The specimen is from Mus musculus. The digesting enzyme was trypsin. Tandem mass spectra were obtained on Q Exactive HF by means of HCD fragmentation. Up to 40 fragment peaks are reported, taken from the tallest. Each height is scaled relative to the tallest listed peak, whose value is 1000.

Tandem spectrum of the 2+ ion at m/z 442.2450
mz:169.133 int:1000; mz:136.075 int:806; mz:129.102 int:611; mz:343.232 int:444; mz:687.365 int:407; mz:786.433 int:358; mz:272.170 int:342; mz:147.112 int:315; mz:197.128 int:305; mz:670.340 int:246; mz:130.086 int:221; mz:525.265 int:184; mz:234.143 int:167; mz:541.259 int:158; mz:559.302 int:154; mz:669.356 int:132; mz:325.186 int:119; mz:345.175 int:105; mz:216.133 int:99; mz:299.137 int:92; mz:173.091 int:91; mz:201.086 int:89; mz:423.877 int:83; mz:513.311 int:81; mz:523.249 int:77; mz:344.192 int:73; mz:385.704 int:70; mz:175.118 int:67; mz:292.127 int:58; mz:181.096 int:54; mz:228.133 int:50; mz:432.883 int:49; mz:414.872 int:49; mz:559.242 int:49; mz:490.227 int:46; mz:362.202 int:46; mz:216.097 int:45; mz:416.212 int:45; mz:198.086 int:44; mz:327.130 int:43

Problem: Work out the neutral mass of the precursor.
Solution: With 1.00728 as the proton mass, (m/z − 1.00728) × 2 = 882.475 Da.

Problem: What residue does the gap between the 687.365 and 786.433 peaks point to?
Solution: Spacing 99.068 -> valine (V), residue mass 99.068.

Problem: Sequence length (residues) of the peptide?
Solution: 8 residues in total.

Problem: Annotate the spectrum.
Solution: y1-H2O (129.102) | y1-NH3 (130.086) | y1 (147.112) | a2 (169.133) | b2 (197.128) | internal-QS-H2O (198.086) | internal-QS (216.097) | internal-VQ (228.133) | b3 (325.186) | y3 (343.232) | b5-H2O (523.249) | b5 (541.259) | y5 (559.302) | y6-H2O (669.356) | y6-NH3 (670.340) | y6 (687.365) | y7 (786.433)

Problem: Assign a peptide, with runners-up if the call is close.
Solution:
1. PVQSEPVK (secure, 99%)